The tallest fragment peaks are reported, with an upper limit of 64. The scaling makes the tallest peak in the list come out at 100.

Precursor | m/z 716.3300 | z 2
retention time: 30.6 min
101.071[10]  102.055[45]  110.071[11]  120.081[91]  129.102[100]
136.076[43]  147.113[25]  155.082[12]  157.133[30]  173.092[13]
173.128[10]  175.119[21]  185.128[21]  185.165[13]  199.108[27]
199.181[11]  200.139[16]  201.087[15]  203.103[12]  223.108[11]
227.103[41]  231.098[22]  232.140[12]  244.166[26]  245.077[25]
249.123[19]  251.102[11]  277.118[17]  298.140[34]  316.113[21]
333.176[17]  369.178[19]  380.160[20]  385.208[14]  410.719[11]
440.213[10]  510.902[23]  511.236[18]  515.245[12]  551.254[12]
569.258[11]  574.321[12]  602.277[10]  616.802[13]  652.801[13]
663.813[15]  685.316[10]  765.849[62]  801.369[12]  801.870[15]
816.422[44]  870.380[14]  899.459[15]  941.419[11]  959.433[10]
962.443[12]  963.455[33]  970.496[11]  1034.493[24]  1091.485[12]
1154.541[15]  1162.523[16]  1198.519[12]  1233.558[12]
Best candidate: YSFAM[Oxidation]GNAAENIK
Estimated confidence: near certain
Mods: oxidation on M5
Elemental formula: C62H94N16O21S
Theoretical neutral mass: 1430.6500 Da
Precursor mass error: -3.2 ppm
Explained intensity: 36%
Bond coverage: 6 of 12
Peak assignments: imm E = 102.055; imm F = 120.081; y1-18 = 129.102; imm Y = 136.076; y1 = 147.113; a2 = 223.108; b2 = 251.102; b3-18 = 380.160; y5 = 574.321; y8 = 816.422; y9-64 = 899.459; y9 = 963.455; y10-64 = 970.496; y10 = 1034.493

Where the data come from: The digesting enzyme was trypsin. Acquisition: HCD on Orbitrap Exploris 480.